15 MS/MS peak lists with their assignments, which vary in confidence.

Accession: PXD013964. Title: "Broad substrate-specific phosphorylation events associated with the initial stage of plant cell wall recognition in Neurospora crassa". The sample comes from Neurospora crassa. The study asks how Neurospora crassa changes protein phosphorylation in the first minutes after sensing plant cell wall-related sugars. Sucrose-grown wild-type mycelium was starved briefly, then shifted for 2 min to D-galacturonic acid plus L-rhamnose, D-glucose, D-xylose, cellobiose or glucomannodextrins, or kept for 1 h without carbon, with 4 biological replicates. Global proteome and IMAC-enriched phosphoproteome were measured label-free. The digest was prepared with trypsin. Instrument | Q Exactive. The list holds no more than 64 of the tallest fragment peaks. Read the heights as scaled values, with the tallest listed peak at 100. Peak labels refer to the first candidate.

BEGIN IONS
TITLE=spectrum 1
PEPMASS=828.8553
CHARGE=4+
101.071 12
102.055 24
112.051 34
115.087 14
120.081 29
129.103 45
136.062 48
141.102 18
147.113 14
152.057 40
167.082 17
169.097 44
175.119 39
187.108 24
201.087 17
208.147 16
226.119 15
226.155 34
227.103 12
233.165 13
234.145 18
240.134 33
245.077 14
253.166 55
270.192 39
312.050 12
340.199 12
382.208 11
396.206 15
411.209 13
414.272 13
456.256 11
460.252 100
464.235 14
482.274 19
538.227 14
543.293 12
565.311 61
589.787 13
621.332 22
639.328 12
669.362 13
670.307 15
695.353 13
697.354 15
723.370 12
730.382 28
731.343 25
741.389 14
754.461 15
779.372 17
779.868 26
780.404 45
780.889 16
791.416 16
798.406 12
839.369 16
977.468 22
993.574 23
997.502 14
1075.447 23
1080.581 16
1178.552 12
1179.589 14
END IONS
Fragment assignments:
175.119	y1+ +R
460.252	y4+ +PST
839.369	y7+ +PTT(+79.97)
1178.552	y10+ +PKN
589.787	y10++
270.192	b2+ +IR
482.274	b4+ +PD
1075.447	b9+
538.227	b9++
543.293	y5-H3PO4+
741.389	y7-H3PO4+
1080.581	y10-H3PO4+
253.166	b2-NH3+
565.311	b5-H3PO4+
791.416	b7-H3PO4+
396.206	b7-H3PO4++
977.468	b9-H3PO4+
340.199	internal PKN
102.055	imm(E)
Likeliest peptide: IRPDT(+79.97)PEADVEADDEADDVPKNPTT(+79.97)PSTR picked at isotope +1, probable
Modified residues: phosphorylation on T5 and phosphorylation on T25 | Calculated mass: 3310.3916 Da | Source protein: Inner centromere protein ARK-binding domain-containing protein (NCU05211, Q7S9C3) | Protein's organism: Neurospora crassa

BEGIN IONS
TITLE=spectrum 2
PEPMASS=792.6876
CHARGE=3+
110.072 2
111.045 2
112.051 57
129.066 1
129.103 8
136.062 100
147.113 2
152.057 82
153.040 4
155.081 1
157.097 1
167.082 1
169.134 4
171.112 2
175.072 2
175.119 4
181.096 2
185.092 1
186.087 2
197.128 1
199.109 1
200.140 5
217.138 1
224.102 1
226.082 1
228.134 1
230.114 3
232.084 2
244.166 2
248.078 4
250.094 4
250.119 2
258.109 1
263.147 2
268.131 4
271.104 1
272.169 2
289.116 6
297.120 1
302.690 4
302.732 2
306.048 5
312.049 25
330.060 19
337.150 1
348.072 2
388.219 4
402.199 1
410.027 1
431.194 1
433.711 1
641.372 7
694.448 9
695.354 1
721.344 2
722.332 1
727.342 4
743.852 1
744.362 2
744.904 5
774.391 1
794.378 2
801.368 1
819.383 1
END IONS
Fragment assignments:
147.113	y1+ +K
388.219	y4+ +PSG
641.372	y6+ +PR
175.072	b2+ +SS
289.116	b3+ +N
402.199	b4+ +I
129.103	y1-H2O+
271.104	b3-H2O+
Likeliest peptide: SSNIT(+79.97)QGQAGGAGSLGTS(+79.97)PRPSGK picked at isotope +1, outside chance; else SSNITQGQAGGAGS(+79.97)LGTS(+79.97)PRPSGK picked at isotope +1, outside chance; else SSNITQGQAGGAGSLGT(+79.97)S(+79.97)PRPSGK picked at isotope +1, outside chance
The site of the modification is ambiguous.

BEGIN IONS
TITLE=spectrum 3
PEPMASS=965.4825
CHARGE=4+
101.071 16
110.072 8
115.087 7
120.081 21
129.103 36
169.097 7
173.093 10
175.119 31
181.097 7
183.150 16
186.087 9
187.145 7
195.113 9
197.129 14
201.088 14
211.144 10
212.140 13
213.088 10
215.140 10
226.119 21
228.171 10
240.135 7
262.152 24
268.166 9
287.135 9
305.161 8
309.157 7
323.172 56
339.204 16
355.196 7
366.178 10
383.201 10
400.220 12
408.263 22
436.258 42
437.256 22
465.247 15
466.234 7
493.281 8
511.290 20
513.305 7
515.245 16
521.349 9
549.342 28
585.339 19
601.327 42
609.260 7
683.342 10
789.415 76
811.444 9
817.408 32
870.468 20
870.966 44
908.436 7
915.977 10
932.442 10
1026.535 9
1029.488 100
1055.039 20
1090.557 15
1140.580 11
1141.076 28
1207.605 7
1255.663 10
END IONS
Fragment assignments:
175.119	y1+ +R
262.152	y2+ +S
601.327	y5+ +PLE
817.408	y7+ +SE
932.442	y8+ +D
1029.488	y9+ +P
515.245	y9++
1255.663	y11+ +IL
789.415	y14++ +PPQ
201.088	b2+ +AE
609.260	b5+ +VKT(+79.97)
908.436	b16++
683.342	y12-H2O++
915.977	y17-NH3++
1141.076	y21-H2O++
511.290	b5-H3PO4+
173.093	a2+
309.157	internal PPN
323.172	internal QPP
339.204	internal PQI
355.196	internal PEK
366.178	internal PPNG
436.258	internal PPQI
465.247	internal PPNGV
549.342	internal PPQIL
101.071	imm(Q)
Likeliest peptide: AEVKT(+79.97)PPTTQPEKAEQPPNGVPPQILPDSEPLESR picked at isotope +2, uncertain; else AEVKT(+79.97)PPTTQPEKAEQPPN(+0.98)GVPPQILPDSEPLESR picked at isotope +1, outside chance
Either deamidation, or the instrument picked a heavier isotope.
Source protein: Uncharacterized protein (NCU05219, V5IP34) | Protein's organism: Neurospora crassa

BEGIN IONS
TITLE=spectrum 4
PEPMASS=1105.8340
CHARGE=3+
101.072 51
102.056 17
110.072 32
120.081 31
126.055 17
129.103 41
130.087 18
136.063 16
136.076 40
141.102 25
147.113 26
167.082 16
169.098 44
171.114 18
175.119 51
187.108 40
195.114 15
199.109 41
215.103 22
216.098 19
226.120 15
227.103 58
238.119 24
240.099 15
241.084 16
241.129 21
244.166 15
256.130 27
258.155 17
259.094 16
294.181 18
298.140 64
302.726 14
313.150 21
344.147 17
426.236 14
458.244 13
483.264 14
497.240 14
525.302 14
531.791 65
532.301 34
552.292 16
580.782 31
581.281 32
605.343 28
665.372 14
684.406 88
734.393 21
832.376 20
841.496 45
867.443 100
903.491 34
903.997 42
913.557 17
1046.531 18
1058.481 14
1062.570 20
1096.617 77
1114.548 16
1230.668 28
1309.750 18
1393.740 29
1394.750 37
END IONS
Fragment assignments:
147.113	y1+ +K
294.181	y2+ +F
256.130	b3+ +PSA
313.150	b4+ +G
426.236	b5+ +I
525.302	b6+ +V
129.103	y1-H2O+
130.087	y1-NH3+
167.082	b2-H2O+
238.119	b3-H2O+
101.072	imm(Q)
102.056	imm(E)
120.081	imm(F)
136.076	imm(Y)
Likeliest peptide: PSAGIVYEGALANQTPDGNNNQNQS(+79.97)EGTLFK picked at isotope +1, outside chance; else PSAGIVYEGALANQTPDGNNNQNQSEGT(+79.97)LFK picked at isotope +1, outside chance; else PSAGIVY(+79.97)EGALANQTPDGNNNQNQSEGTLFK picked at isotope +1, outside chance
The site of the modification is ambiguous.

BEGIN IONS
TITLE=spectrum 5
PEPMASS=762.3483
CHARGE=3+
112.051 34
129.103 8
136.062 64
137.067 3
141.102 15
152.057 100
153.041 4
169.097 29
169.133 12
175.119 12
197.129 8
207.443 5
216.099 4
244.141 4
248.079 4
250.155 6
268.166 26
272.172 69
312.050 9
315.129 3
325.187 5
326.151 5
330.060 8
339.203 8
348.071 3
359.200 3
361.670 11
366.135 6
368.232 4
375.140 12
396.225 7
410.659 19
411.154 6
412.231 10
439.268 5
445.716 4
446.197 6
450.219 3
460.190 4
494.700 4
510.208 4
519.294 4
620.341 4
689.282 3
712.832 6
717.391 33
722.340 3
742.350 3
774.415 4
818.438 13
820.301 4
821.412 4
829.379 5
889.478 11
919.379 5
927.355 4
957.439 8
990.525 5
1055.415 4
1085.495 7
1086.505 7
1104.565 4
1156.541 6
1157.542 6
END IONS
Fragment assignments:
175.119	y1+ +R
519.294	y5+
620.341	y6+ +T
717.391	y7+ +P
359.200	y7++
818.438	y8+ +T
889.478	y9+ +A
990.525	y10+ +T
1104.565	y11+ +N
244.141	b2+ +RS
375.140	b6++
410.659	b7++ +A
919.379	b8+ +V
460.190	b8++
450.219	b4-H3PO4+
326.151	b6-H3PO4++
366.135	b6-H2O++
722.340	b7-H3PO4+
361.670	b7-H3PO4++
494.700	b9-H2O++
689.282	b13-H2O++
Likeliest peptide: RSS(+79.97)HSNAVSSSNTATPTTATAR picked at isotope +1, uncertain; else RSSHS(+79.97)NAVSSSNTATPTTATAR picked at isotope +1, uncertain; else RS(+79.97)SHSNAVSSSNTATPTTATAR picked at isotope +1, outside chance
The site of the modification is ambiguous.
Source protein: Peroxisomal membrane protein PEX31 (pex31, V5IKX2) | Protein's organism: Neurospora crassa

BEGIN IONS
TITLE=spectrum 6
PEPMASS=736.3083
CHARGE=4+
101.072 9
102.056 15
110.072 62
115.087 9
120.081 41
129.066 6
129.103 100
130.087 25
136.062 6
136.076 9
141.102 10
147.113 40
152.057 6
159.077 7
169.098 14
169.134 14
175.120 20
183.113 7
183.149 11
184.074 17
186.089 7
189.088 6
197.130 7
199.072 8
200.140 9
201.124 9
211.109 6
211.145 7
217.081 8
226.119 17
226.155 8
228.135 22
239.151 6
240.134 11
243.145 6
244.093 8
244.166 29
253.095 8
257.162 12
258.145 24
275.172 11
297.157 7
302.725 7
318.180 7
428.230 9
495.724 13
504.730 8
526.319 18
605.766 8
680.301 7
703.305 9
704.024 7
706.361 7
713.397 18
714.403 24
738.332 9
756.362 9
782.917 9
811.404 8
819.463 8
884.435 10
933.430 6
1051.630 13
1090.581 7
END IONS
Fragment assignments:
147.113	y1+ +K
275.172	y2+ +Q
933.430	y8+
129.103	y1-H2O+
130.087	y1-NH3+
257.162	y2-H2O+
258.145	y2-NH3+
428.230	b4-H3PO4+
756.362	b7-H3PO4+
504.730	b9-H3PO4++
680.301	b12-H3PO4++
101.072	imm(Q)
102.056	imm(E)
110.072	imm(H)
136.076	imm(Y)
Likeliest peptide: T(+79.97)TSREAQHDYGMVNGSGHDADIEDQK picked at isotope +1, outside chance; else TTS(+79.97)REAQHDYGMVNGSGHDADIEDQK picked at isotope +1, outside chance; else TT(+79.97)SREAQHDYGMVNGSGHDADIEDQK picked at isotope +1, outside chance
The site of the modification is ambiguous.
Source protein: Sulfate transporter (NCU02632, Q7SDH8) | Protein's organism: Neurospora crassa

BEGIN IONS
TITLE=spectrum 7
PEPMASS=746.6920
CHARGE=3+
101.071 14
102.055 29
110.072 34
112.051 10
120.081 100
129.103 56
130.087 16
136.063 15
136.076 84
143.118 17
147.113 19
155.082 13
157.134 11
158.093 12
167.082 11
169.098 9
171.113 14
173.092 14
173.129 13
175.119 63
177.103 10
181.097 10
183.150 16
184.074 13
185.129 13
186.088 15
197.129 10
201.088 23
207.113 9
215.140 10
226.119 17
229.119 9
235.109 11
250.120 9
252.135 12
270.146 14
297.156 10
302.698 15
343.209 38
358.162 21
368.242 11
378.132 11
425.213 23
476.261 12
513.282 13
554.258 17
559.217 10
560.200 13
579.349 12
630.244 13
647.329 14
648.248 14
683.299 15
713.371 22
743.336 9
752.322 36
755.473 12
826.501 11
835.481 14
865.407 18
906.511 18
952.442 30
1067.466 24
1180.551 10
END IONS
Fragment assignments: -
Likeliest peptide: unassigned

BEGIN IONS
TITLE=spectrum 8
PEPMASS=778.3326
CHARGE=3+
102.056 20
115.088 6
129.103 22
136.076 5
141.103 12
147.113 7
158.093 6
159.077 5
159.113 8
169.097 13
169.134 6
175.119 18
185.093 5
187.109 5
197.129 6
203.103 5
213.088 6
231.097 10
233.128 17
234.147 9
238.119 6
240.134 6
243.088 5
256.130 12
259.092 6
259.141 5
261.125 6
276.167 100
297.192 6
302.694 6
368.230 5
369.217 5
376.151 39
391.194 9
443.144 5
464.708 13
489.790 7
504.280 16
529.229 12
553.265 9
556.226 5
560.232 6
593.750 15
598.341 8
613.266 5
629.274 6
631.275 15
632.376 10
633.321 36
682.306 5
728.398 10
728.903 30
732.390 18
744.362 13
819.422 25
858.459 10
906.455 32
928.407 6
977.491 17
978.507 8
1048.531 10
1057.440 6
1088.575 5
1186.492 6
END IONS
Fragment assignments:
175.119	y1+ +R
276.167	y2+ +T
391.194	y3+ +D
504.280	y4+ +L
633.321	y5+ +E
732.390	y6+ +V
819.422	y7+ +S
906.455	y8+ +S
977.491	y9+ +A
1048.531	y10+ +A
261.125	b2+ +PY
376.151	b3+ +D
560.232	b5+ +PS
631.275	b6+ +A
744.362	b7+ +L
158.093	y1-NH3+
259.141	y2-NH3+
613.266	b6-H2O+
928.407	b9-H3PO4+
1057.440	b10-H3PO4+
1186.492	b11-H3PO4+
233.128	a2+
159.077	internal SA
159.113	internal SV-CO
169.097	internal SV-H2O
185.093	internal PS
187.109	internal SV
213.088	internal DP
231.097	internal EE-CO
238.119	internal PSA-H2O
256.130	internal PSA
259.092	internal EE
369.217	internal PSAL
102.056	imm(E)
136.076	imm(Y)
Likeliest peptide: PYDPSALS(+79.97)DEEAASSVELDTR picked at isotope +1, secure
Modified residues: phosphorylation on S8 | Calculated mass: 2330.9791 Da | Source protein: Heterochromatin protein 1 (hpo, Q1K612) | Protein's organism: Neurospora crassa

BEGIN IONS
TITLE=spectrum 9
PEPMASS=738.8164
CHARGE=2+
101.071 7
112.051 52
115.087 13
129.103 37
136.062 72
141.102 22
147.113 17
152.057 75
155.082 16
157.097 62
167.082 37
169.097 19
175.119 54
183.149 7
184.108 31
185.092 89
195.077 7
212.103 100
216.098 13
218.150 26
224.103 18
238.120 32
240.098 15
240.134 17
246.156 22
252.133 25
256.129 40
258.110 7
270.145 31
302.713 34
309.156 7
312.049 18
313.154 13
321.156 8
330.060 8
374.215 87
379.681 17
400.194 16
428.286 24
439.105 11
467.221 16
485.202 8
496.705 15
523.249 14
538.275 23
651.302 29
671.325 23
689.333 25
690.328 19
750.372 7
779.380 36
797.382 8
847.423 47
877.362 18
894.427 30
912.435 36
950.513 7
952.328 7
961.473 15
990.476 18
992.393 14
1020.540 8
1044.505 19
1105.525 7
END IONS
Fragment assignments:
175.119	y1+ +R
523.249	y5+
651.302	y7+ +GA
750.372	y8+ +V
847.423	y9+ +P
961.473	y10+ +N
1044.505	y11-CH4SO+
270.145	b3-H3PO4+
689.333	precursor-H3PO4++
Likeliest peptide: SS(+79.97)LM(+15.99)NPVGASSSSR picked at isotope +1, uncertain; else S(+79.97)SLM(+15.99)NPVGASSSSR picked at isotope +1, uncertain
The site of the modification is ambiguous.
Source protein: Nucleotide-sugar transporter (NCU03097, Q7SCZ0) | Protein's organism: Neurospora crassa

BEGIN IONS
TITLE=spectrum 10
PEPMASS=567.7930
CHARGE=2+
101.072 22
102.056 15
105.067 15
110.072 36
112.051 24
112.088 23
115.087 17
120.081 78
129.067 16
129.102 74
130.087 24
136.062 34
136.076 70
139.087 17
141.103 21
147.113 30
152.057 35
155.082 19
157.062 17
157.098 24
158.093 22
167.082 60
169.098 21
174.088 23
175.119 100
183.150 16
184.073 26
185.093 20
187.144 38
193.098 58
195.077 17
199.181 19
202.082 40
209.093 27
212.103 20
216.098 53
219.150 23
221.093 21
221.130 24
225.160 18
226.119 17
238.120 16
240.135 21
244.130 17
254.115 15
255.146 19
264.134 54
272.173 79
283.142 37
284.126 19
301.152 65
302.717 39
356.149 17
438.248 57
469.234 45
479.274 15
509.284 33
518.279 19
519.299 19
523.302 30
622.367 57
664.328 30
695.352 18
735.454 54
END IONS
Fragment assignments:
175.119	y1+ +R
272.173	y2+ +P
202.082	b2+ +NS
301.152	b3+ +V
158.093	y1-NH3+
255.146	y2-NH3+
438.248	y4-H3PO4+
509.284	y5-H3PO4+
622.367	y6-H3PO4+
735.454	y7-H3PO4+
184.073	b2-H2O+
283.142	b3-H2O+
284.126	b3-NH3+
174.088	a2+
112.088	imm(R-NH3)
Likeliest peptide: NSVLIAPS(+79.97)PR picked at isotope +1, secure
Modified residues: phosphorylation on S8 | Calculated mass: 1132.5642 Da | Source protein: Tyrosine specific protein phosphatases domain-containing protein (NCU06330, Q7SAA1) | Protein's organism: Neurospora crassa

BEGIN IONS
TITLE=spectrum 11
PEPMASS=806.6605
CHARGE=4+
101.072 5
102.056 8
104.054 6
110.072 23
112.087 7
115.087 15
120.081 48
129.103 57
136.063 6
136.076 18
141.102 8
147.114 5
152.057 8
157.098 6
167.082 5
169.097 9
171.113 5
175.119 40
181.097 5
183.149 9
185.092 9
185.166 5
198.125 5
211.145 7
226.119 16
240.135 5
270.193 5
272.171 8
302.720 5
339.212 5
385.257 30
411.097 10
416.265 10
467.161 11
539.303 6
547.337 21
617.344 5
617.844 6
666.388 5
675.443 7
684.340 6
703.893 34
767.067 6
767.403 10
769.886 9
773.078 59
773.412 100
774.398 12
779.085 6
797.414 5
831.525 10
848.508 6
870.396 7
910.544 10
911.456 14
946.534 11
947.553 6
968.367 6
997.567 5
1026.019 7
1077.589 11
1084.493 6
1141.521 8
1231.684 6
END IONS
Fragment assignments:
175.119	y1+ +R
385.257	y3+ +PI
910.544	y8+
997.567	y9+ +S
1231.684	y11+ +PH
797.414	y15++
1026.019	y20++
684.340	y20+++
270.193	y2-H2O+
198.125	b2-H2O+
848.508	b8-H3PO4+
101.072	imm(Q)
110.072	imm(H)
112.087	imm(R-NH3)
Likeliest peptide: KSKS(+79.97)PPLQPQPATSTSTSSPHSPTVIDPIR picked at isotope +2, uncertain; else KS(+79.97)KSPPLQPQPATSTSTSSPHSPTVIDPIR picked at isotope +2, outside chance
The site of the modification is ambiguous.

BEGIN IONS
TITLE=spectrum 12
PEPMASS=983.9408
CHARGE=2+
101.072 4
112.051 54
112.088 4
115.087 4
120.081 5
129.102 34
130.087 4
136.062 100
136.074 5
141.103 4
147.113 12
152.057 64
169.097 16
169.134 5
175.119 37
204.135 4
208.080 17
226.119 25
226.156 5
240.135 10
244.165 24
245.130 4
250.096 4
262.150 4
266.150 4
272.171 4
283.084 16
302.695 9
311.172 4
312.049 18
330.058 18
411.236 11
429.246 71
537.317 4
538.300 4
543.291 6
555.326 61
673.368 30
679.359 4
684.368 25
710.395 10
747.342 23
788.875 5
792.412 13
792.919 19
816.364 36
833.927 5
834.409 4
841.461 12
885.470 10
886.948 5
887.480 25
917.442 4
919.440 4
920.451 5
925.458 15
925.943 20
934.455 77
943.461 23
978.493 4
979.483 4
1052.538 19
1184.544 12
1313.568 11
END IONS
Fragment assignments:
175.119	y1+ +R
262.150	y2+ +S
555.326	y5+ +PPV
684.368	y6+ +E
1052.538	y10+
747.342	b7+
537.317	y5-H2O+
538.300	y5-NH3+
816.364	b8-H3PO4+
1184.544	b12-H3PO4+
1313.568	b13-H3PO4+
934.455	precursor-H3PO4++
112.088	imm(R-NH3)
136.074	imm(Y)
Likeliest peptide: RAGYSPDS(+79.97)PVGDEPPVSR picked at isotope +1, probable
Modified residues: phosphorylation on S8 | Calculated mass: 1964.8629 Da | Source protein: J domain-containing protein (NCU05199, V5IMV3) | Protein's organism: Neurospora crassa

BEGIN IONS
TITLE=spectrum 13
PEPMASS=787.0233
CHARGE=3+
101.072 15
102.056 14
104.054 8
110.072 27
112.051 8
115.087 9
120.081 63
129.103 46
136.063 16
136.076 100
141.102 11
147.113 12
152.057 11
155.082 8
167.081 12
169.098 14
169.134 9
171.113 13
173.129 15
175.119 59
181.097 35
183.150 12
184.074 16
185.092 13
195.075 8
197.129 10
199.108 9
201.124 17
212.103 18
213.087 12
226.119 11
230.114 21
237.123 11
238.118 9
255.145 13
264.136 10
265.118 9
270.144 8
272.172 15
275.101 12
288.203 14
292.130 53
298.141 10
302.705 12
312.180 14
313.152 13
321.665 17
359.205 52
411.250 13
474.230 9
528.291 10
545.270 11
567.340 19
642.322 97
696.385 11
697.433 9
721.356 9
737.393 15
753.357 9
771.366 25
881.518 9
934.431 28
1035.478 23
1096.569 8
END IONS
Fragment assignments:
175.119	y1+ +R
312.180	y2+ +H
411.250	y3+ +V
567.340	y5+ +GV
696.385	y6+ +E
292.130	b2+ +YQ
275.101	b2-NH3+
264.136	a2+
226.119	internal PAG
101.072	imm(Q)
102.056	imm(E)
104.054	imm(M)
110.072	imm(H)
120.081	imm(F)
136.076	imm(Y)
Likeliest peptide: YQIFEGSS(+79.97)PAGGQM(+15.99)LEGVVHR picked at isotope +1, uncertain; else YQIFEGS(+79.97)SPAGGQM(+15.99)LEGVVHR picked at isotope +1, outside chance
The site of the modification is ambiguous.

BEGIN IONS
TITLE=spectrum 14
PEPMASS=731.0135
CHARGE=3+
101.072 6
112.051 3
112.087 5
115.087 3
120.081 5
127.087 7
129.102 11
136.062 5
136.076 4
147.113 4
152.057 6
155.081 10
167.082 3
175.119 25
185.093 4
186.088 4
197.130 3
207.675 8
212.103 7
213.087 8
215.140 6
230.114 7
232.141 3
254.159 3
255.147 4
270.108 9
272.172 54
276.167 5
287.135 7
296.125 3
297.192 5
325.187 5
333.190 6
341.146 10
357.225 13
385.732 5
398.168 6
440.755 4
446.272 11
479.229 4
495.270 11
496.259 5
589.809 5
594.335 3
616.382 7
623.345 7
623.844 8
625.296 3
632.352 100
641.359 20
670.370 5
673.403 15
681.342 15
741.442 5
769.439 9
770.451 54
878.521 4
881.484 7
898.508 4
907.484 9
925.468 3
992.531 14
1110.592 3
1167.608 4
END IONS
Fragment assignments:
175.119	y1+ +R
232.141	y2+ +G
333.190	y3+ +T
446.272	y4+ +I
616.382	y6+ +GI
673.403	y7+ +G
770.451	y8+ +P
385.732	y8++
898.508	y9+ +Q
1110.592	y11+ +PD
1167.608	y12+ +G
186.088	b2+ +AN
881.484	y9-NH3+
440.755	y9-H2O++
925.468	y19-H3PO4++
496.259	b6-H3PO4+
625.296	b7-H3PO4+
212.103	internal PGG
270.108	internal GPD
325.187	internal PGGI
341.146	internal PDQ
398.168	internal GPDQ
101.072	imm(Q)
112.087	imm(R-NH3)
Likeliest peptide: ANGT(+79.97)GLESNVGPDQPGGIITGR picked at isotope +1, favoured; else ANGTGLES(+79.97)NVGPDQPGGIITGR picked at isotope +1, outside chance
The site of the modification is ambiguous.
Source protein: PAP2 domain-containing protein (NCU02755, Q7SCX9) | Protein's organism: Neurospora crassa

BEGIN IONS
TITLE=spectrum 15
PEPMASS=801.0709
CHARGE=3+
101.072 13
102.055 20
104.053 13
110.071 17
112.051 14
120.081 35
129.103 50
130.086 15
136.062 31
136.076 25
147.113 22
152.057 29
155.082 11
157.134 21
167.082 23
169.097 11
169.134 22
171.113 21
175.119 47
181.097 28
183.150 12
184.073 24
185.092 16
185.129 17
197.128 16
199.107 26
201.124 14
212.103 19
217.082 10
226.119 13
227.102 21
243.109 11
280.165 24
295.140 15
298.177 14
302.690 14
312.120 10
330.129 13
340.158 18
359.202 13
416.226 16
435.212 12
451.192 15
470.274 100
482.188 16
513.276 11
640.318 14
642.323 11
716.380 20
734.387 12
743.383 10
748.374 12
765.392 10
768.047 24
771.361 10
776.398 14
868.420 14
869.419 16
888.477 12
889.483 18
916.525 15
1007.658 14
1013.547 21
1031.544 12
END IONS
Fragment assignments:
175.119	y1+ +R
470.274	y4+ +PPT
734.387	y6+ +YT
1031.544	y9+ +PTV
226.119	b2+ +QP
340.158	b3+ +N
765.392	b7+
716.380	y6-H2O+
1013.547	y9-H2O+
451.192	b4-NH3+
748.374	b7-NH3+
101.072	a1+
280.165	internal PVT-H2O
298.177	internal PVT
136.076	imm(Y)
Likeliest peptide: QPNQPVTPS(+79.97)LLNPTVYTPPTR picked at isotope +1, uncertain; else QPNQPVTPSLLNPT(+79.97)VYTPPTR picked at isotope +1, outside chance; else QPNQPVTPSLLNPTVYT(+79.97)PPTR picked at isotope +1, outside chance
The site of the modification is ambiguous.